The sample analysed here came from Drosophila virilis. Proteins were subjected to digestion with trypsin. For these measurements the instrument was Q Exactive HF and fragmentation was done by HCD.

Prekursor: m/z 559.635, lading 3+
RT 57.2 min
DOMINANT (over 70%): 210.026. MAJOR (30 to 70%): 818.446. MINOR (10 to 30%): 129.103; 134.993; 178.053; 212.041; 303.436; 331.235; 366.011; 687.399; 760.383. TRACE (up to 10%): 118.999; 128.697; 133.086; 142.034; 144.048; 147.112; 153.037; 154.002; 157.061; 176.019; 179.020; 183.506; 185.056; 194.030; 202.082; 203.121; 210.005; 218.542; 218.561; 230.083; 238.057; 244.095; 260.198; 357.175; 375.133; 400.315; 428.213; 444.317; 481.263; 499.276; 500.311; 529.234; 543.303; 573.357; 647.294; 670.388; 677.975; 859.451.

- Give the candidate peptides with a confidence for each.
  SNTDKTLVMNELALK (prob. 99%)

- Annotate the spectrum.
  y7 (818.446) | y6 (687.399) | y1-H2O (129.103) | b7 (760.383) | y3 (331.235) | b2 (202.082) | internal MNE (375.133) | internal NEL (357.175) | y1 (147.112) | y5 (573.357) | b6 (647.294) | internal NELA (428.213) | b8 (859.451) | b5-NH3 (529.234) | y4 (444.317) | y6-NH3 (670.388) | b2-NH3 (185.056) | y2 (260.198)

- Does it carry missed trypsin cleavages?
  1; cleavage was missed after K5.

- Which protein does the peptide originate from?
  Uncharacterized protein (Dvir\GJ21059, B4LN96), residues 320 to 334.

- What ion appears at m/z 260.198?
  What appears at m/z 260.198 is y2, namely the last 2 residues (LK), charge 1+.

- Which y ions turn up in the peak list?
  y1, y2, y3, y4, y5, y6 and y7.